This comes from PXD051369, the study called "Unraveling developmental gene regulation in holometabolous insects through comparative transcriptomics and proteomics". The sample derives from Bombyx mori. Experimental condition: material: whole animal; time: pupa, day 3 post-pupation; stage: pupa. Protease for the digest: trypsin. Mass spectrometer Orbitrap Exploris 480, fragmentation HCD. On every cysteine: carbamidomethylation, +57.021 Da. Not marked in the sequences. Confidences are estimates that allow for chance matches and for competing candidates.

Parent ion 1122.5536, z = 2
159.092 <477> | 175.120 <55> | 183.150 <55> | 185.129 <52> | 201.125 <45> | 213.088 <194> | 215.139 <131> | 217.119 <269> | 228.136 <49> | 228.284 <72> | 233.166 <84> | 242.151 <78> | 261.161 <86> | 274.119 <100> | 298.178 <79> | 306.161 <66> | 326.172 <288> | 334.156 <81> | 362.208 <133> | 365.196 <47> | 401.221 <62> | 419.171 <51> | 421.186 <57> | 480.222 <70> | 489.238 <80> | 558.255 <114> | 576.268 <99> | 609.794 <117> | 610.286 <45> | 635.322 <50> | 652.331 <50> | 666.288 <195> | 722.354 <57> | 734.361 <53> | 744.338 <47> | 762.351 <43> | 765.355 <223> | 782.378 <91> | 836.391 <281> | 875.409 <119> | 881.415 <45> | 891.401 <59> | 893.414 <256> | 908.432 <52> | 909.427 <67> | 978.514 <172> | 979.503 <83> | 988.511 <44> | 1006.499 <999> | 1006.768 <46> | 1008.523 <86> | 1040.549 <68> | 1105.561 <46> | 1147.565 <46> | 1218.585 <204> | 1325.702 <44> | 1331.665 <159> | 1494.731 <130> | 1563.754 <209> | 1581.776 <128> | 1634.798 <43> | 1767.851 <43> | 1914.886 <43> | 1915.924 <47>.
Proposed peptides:
#1 AVGHDGEVAGLPDIYSWFITP [99%]
Molecular formula: C105H150N24O31
Theoretical neutral mass: 2243.0899 Da
Share of listed intensity explained: 77%
Bond coverage: 15 of 20
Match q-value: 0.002
Precursor neutral mass: 2243.093 Da
Identified fragments:
217.119  y2
228.136  b3
365.196  b4
480.222  b5
666.288  b7
765.355  b8
836.391  b9
893.414  b10
1006.499  b11
1218.585  b13
609.794  b13++
1331.665  b14
1494.731  b15
1581.776  b16
1767.851  b17
1914.886  b18
1008.523  y8-H2O
875.409  b10-H2O
1563.754  b16-H2O
782.378  b16-H2O++
213.088  int(PD)
215.139  int(IT)
233.166  int(FI-CO)
242.151  int(AGL)
261.161  int(FI)
274.119  int(SW)
306.161  int(WF-CO)
326.172  int(LPD)
334.156  int(WF)
362.208  int(FIT)
421.186  int(SWF)
489.238  int(PDIY)
576.268  int(PDIYS)
762.351  int(PDIYSW)
159.092  immonium W